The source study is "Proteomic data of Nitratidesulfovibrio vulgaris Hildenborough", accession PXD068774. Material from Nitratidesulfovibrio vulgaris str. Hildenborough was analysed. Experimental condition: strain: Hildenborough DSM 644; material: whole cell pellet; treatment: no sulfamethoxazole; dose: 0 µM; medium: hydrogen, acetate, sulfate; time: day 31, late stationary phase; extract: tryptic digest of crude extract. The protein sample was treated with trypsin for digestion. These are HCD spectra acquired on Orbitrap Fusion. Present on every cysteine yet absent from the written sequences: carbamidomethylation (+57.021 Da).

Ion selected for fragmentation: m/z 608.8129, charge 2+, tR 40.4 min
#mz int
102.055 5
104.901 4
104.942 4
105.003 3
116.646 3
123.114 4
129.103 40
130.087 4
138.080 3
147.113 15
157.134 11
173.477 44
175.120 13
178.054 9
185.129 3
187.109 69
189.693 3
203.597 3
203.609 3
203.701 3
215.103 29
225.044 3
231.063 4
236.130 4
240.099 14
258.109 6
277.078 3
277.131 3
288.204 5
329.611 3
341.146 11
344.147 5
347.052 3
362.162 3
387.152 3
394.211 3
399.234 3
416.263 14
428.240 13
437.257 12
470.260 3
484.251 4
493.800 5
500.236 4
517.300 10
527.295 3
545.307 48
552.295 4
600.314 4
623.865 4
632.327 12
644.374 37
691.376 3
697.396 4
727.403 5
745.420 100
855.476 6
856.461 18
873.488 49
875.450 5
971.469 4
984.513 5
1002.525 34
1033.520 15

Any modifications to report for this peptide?
No modifications to list.

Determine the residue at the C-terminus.
Arginine, symbol R.

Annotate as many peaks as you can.
175.120 (y1 +R), 288.204 (y2 +I), 416.263 (y3 +Q), 545.307 (y4 +E), 644.374 (y5 +V), 745.420 (y6 +T), 873.488 (y7 +Q), 1002.525 (y8 +E), 215.103 (b2 +DV), 344.147 (b3 +E), 399.234 (y3-17), 527.295 (y4-18), 855.476 (y7-18), 856.461 (y7-17), 428.240 (y7-18^2+), 984.513 (y8-18), 187.109 (a2), 240.099 (int(EQ-18)), 258.109 (int(EQ)), 470.260 (int(VEQI)), 102.055 (imm E)

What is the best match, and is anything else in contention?
DVEQTVEQIR (confidence 99%)

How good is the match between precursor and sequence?
Calculated m/z 608.8120 implies an error of +1.4 ppm.

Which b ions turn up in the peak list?
b2 and b3.

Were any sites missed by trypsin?
Count: 0.